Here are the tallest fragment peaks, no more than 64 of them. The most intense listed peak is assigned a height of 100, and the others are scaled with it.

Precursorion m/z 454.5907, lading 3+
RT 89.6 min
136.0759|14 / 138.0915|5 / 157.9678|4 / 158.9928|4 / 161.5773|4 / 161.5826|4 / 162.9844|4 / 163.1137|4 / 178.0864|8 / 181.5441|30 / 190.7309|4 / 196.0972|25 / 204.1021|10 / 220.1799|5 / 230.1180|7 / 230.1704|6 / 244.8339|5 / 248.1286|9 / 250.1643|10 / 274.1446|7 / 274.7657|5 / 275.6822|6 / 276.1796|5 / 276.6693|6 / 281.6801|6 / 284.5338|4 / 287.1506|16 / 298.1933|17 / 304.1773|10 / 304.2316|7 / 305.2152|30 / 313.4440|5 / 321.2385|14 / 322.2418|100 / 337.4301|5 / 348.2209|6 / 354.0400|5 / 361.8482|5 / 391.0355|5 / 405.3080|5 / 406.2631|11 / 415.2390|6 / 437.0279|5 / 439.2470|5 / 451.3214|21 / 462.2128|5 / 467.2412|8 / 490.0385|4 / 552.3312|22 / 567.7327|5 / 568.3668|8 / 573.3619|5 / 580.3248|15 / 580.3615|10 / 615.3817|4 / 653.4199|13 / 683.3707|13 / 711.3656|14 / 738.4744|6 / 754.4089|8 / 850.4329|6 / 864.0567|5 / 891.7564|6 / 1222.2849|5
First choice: FRYLMAEK(tmtpro) [99%]
Modified residues: a TMTpro tag on K8 | Theoretical neutral mass: 1360.7498 Da | Error: +0.4 ppm | Backbone bonds with an ion: 6 of 7 | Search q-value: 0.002 | Protein: L-lactate dehydrogenase B chain (Ldhb, P16125) | Residues: 171-178 | Observed mass: 1360.750 Da
Peak assignments: 451.3214 y1; 580.3615 y2; 304.1773 b2; 467.2412 b3; 580.3248 b4; 711.3656 b5; 281.6801 y2-H2O^2; 287.1506 b2-NH3; 276.1796 a2; 439.2470 a3; 552.3312 a4; 683.3707 a5; 136.0759 imm Y; 305.2152 intact tag

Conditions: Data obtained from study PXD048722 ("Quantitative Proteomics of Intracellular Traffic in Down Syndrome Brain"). The material is from Mus musculus. Proteins were digested with trypsin. Mass spectrometer: Orbitrap Fusion.